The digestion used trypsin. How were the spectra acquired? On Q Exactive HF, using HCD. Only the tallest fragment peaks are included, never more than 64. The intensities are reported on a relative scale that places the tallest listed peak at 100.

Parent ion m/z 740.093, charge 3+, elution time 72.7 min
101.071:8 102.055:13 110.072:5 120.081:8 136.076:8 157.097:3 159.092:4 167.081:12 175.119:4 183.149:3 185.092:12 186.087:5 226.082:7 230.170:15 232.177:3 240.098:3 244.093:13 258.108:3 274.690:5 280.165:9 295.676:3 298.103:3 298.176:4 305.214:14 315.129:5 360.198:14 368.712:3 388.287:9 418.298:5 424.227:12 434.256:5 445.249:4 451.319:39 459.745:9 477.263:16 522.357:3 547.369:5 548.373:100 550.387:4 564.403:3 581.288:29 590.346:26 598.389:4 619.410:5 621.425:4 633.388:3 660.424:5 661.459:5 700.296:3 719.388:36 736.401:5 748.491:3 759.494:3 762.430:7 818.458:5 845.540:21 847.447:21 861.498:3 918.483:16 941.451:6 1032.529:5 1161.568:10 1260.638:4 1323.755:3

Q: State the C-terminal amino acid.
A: K = lysine.

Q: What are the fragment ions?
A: y2 = 548.373, y1 = 451.319, b4 = 719.388, b3 = 590.346, y5 = 845.540, b5 = 847.447, b2 = 477.263, b6 = 918.483, whole tag = 305.214, E immonium = 102.055, internal NE = 244.093, internal PS-H2O = 167.081, internal PS = 185.092, b8 = 1161.568, internal LPS-H2O = 280.165, Q immonium = 101.071, internal NE-H2O = 226.082, y3 = 661.459, internal AN = 186.087, y2++ = 274.690, b7 = 1032.529, internal ANE = 315.129, b9 = 1260.638, internal LPS = 298.176, y4 = 748.491, internal PS-CO = 157.097, internal EQ-H2O = 240.098, internal EQ = 258.108

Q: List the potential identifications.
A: [+304.2071]-GDLEQANEVLPSIPK[+304.2071], probability 0.99